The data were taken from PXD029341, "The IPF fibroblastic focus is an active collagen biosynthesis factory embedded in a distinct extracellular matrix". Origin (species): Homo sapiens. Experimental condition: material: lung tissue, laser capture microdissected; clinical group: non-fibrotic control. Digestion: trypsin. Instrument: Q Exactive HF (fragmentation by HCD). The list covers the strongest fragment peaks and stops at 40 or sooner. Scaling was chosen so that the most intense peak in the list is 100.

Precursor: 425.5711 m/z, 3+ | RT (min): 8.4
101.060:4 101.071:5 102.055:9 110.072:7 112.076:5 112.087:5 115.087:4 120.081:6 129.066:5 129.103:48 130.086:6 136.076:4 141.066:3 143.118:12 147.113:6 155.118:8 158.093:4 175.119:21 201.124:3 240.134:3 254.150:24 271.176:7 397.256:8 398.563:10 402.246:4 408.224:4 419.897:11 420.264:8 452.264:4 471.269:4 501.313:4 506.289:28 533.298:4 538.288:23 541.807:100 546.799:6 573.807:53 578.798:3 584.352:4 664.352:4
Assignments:
- 175.119: y1 +R
- 402.246: y3 +LN
- 501.313: y4 +V
- 452.264: y7^2 +RVM[+15.9949]
- 538.288: y9^2 +GD
- 573.807: y10^2 +A
- 158.093: y1-17
- 584.352: y5-64
- 420.264: y7-64^2
- 506.289: y9-64^2
- 541.807: y10-64^2
- 240.134: b3-17
- 120.081: b3-18^2
- 419.897: parent-17^3
- 112.087: immonium R-17
Sequence: KAGDRVM[+15.9949]VLNR (prob. 99%)
Formula: C52H95N19O16S
Calculated mass: 1273.6925 Da
Explained intensity: 58%
Residues the ladder does not order: G3-D4, R5-M7, L9-N10